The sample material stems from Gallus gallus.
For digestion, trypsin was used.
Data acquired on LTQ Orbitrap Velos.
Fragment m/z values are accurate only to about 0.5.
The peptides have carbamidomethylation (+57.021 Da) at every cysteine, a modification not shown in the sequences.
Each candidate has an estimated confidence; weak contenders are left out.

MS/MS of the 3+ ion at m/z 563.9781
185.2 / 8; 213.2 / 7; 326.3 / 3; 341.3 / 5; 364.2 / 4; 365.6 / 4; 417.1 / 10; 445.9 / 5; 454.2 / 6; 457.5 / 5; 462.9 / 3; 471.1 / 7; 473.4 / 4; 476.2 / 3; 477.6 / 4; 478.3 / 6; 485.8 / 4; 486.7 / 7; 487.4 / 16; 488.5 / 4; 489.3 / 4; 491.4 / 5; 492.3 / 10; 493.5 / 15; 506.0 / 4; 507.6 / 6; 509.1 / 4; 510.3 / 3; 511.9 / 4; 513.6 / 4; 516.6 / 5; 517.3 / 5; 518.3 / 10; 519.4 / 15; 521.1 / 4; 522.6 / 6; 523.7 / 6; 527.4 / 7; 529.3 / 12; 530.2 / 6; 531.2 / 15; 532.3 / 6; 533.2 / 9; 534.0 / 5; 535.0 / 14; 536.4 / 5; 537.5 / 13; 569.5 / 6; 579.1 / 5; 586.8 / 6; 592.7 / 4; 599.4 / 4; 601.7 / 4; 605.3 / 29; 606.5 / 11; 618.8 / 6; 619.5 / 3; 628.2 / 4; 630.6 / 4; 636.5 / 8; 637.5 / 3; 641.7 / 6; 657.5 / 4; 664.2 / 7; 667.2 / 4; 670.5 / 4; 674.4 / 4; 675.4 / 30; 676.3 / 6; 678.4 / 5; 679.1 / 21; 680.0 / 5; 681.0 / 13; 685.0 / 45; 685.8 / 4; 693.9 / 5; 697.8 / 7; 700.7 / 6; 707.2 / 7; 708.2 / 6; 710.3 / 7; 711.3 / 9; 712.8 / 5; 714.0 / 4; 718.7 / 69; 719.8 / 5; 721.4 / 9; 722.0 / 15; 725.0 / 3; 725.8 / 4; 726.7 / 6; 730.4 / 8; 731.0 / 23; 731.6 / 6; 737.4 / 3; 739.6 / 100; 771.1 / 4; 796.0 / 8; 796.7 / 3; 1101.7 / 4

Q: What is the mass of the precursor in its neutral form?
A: 1688.912 Da, found by subtracting 1.00728 from the m/z and multiplying the difference by 3.

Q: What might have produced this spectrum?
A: VLQLM[+15.9949]ENKISTIER
Confidence: high

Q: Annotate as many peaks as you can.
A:
ion	m/z
a2	185.2
b2	213.2
y3	417.1
y12(3+)	493.5
y4	518.3
y13(3+)	531.2
b10(2+)	586.8
y5	605.3
y10(2+)	618.8
y11(2+)	675.4
b12-18(2+)	685.0
b6	730.4
y12(2+)	739.6